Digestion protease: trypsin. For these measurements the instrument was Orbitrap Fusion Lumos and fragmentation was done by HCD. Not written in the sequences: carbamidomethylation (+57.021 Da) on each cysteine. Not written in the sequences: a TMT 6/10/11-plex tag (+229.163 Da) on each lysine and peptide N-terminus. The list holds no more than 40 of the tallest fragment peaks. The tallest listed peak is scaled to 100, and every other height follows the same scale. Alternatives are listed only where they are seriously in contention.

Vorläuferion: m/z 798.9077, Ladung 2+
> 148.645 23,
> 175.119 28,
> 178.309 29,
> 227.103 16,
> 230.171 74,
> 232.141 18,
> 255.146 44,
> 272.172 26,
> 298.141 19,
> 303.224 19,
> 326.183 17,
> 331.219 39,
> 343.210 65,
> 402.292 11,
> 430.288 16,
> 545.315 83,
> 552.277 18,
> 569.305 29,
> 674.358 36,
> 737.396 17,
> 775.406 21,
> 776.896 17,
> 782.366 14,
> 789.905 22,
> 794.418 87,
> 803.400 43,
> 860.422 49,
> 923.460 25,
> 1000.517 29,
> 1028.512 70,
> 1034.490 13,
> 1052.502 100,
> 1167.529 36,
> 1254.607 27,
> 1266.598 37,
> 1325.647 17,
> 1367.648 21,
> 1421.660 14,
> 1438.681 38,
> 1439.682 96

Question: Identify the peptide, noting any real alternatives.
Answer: TVDEEGPAPEAPR
Probability: 99%

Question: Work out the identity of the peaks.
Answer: y1 = 175.119; internal-PE = 227.103; cleaved tag = 230.171; y2-17 = 255.146; y2 = 272.172; internal-APE = 298.141; a1 = 303.224; y3-17 = 326.183; b1 = 331.219; y3 = 343.210; a2 = 402.292; b2 = 430.288; b3 = 545.315; y5-17 = 552.277; y5 = 569.305; b4 = 674.358; y7 = 737.396; a5 = 775.406; parent-18^2 = 789.905; y8 = 794.418; b5 = 803.400; b6 = 860.422; y9 = 923.460; a8 = 1000.517; b8 = 1028.512; y10-18 = 1034.490; y10 = 1052.502; y11 = 1167.529; b10 = 1254.607; y12 = 1266.598; b11 = 1325.647

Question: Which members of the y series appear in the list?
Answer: y1, y2, y3, y5, y7, y8, y9, y10, y11 and y12.

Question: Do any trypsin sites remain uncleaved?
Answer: None.

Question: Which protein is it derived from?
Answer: ABC transporter F family member 4 (ABCF4, Q9M1H3), residues 462 to 474.

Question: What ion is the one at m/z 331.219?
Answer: m/z 331.219 represents b1, namely the first residue (T), charge 1+.